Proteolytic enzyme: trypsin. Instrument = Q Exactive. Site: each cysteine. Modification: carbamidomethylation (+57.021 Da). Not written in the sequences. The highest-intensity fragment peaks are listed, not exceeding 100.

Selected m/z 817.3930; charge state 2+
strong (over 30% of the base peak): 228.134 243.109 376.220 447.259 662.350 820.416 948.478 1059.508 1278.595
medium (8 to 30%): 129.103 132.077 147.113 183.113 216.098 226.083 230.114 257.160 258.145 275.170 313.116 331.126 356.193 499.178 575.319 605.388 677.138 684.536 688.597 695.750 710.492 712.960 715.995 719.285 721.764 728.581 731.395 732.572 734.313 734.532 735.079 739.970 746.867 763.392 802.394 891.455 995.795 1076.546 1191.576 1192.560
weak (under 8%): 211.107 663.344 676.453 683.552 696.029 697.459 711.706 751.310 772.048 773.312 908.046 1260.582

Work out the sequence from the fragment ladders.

Precursor m/z 817.3930 at 2+ works out to 1632.771 Da neutral mass.

y ladder from the C-terminus, baseline water + proton = 19.018:
y1 147.113: +128.095 = K
y2 275.170: +128.057 = Q
y3 376.220: +101.050 = T
y4 447.259: +71.039 = A
y5 575.319: +128.060 = Q
y6 662.350: +87.031 = S
y7 763.392: +101.042 = T
y8 820.416: +57.024 = G
y9 891.455: +71.039 = A
y10 948.478: +57.023 = G
y11 1076.546: +128.068 = Q
y12 1191.576: +115.030 = D
y13 1278.595: +87.019 = S
From the final y ion to the full peptide (MH+): 355.18 = unidentified residues

The b ladder begins at 1.007 (a proton) and is read from the N-terminus:
b2 228.134: +227.127 = maybe A + R, or L/I + N, or Q + V; order not shown
b3 356.193: +128.059 = Q

So far the sequence reads [gap 227.127]QSDQGAGTSQATQK, with masses in place of the unread parts.

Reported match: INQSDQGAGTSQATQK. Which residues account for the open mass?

227.127 = IN (calculated 227.127)
Calculated mass 1632.770 Da; observed 1632.771 Da.

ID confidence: secure
What each peak is: y_1-H2O+ = 129.103 | y_1+ = 147.113 | b_2-NH3+ = 211.107 | internal-QS = 216.098 | b_2+ = 228.134 | internal-TQ = 230.114 | internal-NQ = 243.109 | y_2-H2O+ = 257.160 | y_2-NH3+ = 258.145 | y_2+ = 275.170 | internal-QSD-H2O = 313.116 | internal-QSD = 331.126 | b_3+ = 356.193 | y_3+ = 376.220 | y_4+ = 447.259 | y_5+ = 575.319 | y_6+ = 662.350 | y_7+ = 763.392 | y_8-H2O+ = 802.394 | y_8+ = 820.416 | y_9+ = 891.455 | y_10+ = 948.478 | y_11-NH3+ = 1059.508 | y_11+ = 1076.546 | y_12+ = 1191.576 | y_13-H2O+ = 1260.582 | y_13+ = 1278.595